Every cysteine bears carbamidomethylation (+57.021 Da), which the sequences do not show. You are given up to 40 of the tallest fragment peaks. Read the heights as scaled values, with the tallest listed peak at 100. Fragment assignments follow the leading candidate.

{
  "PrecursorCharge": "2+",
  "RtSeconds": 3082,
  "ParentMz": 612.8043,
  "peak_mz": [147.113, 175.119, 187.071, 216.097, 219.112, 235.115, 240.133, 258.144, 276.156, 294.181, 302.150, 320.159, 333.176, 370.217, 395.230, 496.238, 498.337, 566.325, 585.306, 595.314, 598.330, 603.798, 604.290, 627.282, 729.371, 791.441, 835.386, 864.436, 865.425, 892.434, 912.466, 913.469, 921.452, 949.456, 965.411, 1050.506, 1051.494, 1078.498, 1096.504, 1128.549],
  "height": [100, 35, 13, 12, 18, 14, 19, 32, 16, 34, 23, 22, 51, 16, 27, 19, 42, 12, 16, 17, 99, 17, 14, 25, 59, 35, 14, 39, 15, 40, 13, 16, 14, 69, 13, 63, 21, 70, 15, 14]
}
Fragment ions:
147.113 y(1)
598.330 b(5)
1078.498 b(9)
949.456 b(8)
1050.506 a(9)
729.371 b(6)
333.176 y(3)
892.434 b(7)
864.436 a(7)
258.144 y(2)-H2O
627.282 y(5)
496.238 y(4)
603.798 parent-H2O++
276.156 y(2)
370.217 b(3)
604.290 parent-NH3++
187.071 int. GE
Candidates:
1) VNRLDMYGEK (confidence 0.99)
Modifications: none | Calculated mass: 1223.5969 Da | Share of listed intensity explained: 62% | Measured neutral mass: 1223.594 Da | Order taken from the database: V1-R3, L4-D5

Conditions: The sample was sourced from Homo sapiens. Recorded for this sample: material: primary meningeal cells; extract: tryptic digest, total proteome. enzyme=trypsin. Instrument = Q Exactive HF.